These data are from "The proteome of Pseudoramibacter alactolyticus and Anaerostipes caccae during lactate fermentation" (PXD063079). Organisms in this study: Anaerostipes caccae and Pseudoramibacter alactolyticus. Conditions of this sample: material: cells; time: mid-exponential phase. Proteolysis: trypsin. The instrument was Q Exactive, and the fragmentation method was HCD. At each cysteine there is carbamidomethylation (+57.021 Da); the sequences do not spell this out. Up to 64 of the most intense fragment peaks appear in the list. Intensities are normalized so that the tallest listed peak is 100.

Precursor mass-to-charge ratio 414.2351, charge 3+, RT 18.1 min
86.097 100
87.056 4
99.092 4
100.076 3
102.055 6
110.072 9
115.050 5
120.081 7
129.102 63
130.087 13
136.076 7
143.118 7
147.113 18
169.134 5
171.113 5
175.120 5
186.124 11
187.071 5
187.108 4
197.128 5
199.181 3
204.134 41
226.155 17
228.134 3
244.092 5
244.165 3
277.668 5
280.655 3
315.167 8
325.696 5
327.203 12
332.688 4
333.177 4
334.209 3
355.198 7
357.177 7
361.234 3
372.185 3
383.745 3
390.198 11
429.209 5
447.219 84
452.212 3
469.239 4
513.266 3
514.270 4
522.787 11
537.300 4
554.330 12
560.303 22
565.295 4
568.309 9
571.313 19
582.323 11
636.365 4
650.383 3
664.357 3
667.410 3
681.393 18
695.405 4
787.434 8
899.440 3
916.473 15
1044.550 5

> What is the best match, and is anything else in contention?
VPKENLLGGEGK
Confidence: secure

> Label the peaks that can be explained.
86.097 is immonium L/I; 87.056 is immonium N; 102.055 is immonium E; 115.050 is internal GG; 129.102 is y1-H2O; 130.087 is y1-NH3; 143.118 is internal LG-CO; 147.113 is y1; 169.134 is a2; 171.113 is internal LG; 186.124 is y2-H2O; 187.071 is internal GE; 187.108 is y2-NH3; 197.128 is b2; 204.134 is y2; 226.155 is internal PK; 228.134 is internal NL; 244.092 is internal EN; 280.655 is y6 2+; 315.167 is y3-H2O; 332.688 is b6-NH3 2+; 333.177 is y3; 355.198 is internal PKE; 357.177 is internal ENL; 372.185 is y4-H2O; 390.198 is y4; 429.209 is y5-H2O; 447.219 is y5; 469.239 is internal PKEN; 514.270 is y10-NH3 2+; 522.787 is y10 2+; 560.303 is y6; 568.309 is b5; 571.313 is y11 2+; 582.323 is internal PKENL; 681.393 is b6; 695.405 is internal PKENLL; 787.434 is y8; 899.440 is y9-NH3; 916.473 is y9

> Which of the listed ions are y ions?
y1, y2, y3, y4, y5, y6, y8, y9, y10 and y11.

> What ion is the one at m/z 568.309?
m/z 568.309 is assigned as b5, that is, the first 5 residues (VPKEN), charge 1+.

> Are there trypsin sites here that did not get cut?
Cleavage did not occur after K3; the total is 1.

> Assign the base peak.
m/z 86.097 represents immonium L/I, namely the immonium ion of leucine or isoleucine.